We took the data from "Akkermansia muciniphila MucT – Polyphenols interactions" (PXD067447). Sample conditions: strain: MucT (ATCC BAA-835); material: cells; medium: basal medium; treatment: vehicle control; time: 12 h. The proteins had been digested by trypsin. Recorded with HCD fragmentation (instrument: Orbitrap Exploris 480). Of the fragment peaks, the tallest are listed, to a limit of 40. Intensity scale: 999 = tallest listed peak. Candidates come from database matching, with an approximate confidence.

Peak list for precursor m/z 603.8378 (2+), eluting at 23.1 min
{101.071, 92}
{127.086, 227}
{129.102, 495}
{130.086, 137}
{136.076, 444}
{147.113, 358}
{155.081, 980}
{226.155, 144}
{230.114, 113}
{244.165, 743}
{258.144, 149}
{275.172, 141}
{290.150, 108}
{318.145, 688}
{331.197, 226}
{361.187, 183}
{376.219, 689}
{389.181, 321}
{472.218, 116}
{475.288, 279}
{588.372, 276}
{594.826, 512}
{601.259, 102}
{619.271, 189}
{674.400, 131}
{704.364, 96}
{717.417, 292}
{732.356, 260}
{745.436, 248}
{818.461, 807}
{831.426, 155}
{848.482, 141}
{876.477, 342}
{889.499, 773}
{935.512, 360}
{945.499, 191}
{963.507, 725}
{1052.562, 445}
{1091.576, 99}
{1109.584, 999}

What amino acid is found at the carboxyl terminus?
Lysine (K).

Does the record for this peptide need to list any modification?
No, nothing to report.

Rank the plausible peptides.
FRITGVAMSPK
Estimated confidence: almost certain

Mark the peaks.
y1 +K 147.113, y2 +P 244.165, y3 +S 331.197, b6 674.400, b7 +A 745.436, b8 +M 876.477, b9 +S 963.507, y1-18 129.102, y1-17 130.086, y2-18 226.155, b9-18 945.499, a8 848.482, a9 935.512, precursor-18^2 594.826, internal TGV 258.144

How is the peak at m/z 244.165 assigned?
That's y2 at m/z 244.165, in other words the last 2 residues (PK), charge 1+.

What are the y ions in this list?
y1, y2 and y3.

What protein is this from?
3-phosphoshikimate 1-carboxyvinyltransferase (aroA, B2UN97), residues 77 to 87.

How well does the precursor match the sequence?
The theoretical m/z is 603.8368, which gives an error of +1.6 ppm.